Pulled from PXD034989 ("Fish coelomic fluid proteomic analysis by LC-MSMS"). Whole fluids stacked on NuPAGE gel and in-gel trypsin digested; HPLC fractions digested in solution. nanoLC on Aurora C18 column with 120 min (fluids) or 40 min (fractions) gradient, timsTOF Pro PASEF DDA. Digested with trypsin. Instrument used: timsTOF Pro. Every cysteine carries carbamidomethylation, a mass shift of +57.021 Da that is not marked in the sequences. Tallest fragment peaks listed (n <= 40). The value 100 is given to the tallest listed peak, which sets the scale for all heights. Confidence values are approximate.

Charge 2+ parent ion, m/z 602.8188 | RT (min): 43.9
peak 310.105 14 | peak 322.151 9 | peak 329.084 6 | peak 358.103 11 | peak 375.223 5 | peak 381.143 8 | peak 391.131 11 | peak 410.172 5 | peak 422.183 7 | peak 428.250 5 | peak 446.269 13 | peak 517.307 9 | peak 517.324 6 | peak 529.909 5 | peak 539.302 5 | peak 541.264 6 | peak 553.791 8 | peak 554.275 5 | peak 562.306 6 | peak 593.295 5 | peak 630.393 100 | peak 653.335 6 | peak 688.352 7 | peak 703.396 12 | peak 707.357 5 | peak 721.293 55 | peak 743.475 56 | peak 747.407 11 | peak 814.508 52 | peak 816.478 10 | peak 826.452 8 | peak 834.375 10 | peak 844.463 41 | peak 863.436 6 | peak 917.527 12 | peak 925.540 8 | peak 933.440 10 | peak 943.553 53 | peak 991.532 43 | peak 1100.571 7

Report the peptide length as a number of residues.
Residue count: 11.

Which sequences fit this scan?
NM[Oxidation]EAILATVAR
Match confidence: 0.99

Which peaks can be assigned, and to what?
391.131 -> b3, 446.269 -> y4, 517.307 -> y5, 630.393 -> y6, 743.475 -> y7, 814.508 -> y8, 925.540 -> y9-H2O, 943.553 -> y9

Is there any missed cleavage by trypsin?
Missed sites: 0.

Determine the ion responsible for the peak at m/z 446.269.
Peak m/z 446.269 -> y4: the last 4 residues (TVAR), charge 1+.

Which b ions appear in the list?
b3.